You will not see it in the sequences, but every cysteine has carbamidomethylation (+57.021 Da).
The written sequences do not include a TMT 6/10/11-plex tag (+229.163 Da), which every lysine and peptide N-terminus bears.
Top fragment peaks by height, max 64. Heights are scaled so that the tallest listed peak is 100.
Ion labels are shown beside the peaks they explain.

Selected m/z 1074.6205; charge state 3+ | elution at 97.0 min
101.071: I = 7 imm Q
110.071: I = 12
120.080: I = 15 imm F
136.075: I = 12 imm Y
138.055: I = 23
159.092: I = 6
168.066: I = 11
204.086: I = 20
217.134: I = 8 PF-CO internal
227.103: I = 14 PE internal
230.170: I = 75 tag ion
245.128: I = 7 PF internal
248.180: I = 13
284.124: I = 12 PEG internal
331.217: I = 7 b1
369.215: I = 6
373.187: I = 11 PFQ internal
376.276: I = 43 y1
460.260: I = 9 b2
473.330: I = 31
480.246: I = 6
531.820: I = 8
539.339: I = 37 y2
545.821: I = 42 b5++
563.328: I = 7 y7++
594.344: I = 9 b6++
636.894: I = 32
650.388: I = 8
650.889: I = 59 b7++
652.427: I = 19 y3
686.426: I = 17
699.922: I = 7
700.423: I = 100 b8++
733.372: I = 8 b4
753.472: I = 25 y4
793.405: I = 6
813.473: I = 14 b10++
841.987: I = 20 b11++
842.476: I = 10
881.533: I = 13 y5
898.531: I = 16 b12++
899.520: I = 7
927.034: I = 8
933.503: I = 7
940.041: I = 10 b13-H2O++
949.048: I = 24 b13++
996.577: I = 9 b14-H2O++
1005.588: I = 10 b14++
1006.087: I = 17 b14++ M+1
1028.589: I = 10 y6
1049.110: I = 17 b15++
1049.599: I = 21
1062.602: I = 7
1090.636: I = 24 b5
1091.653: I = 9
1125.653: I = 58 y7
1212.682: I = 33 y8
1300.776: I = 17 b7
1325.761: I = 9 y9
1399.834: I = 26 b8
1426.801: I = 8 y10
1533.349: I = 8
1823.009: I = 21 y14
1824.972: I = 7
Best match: TECLKPIVPEGLTLSPFQTLYK
Confidence: high
PTMs: only the fixed ones
Calculated mass: 3220.8390 Da
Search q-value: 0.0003
Protein: Complement component C6 (C6, Q29RU4)
Protein's organism: Bos taurus

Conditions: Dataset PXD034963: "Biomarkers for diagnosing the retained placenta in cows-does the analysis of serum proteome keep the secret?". Sample from Bos taurus. Conditions of this sample: material: serum; time: 12-24 h after calving; mixed groups: retained placenta and physiologic puerperium samples plus pooled internal standard. Cleavage enzyme: trypsin. Instrument: Q Exactive.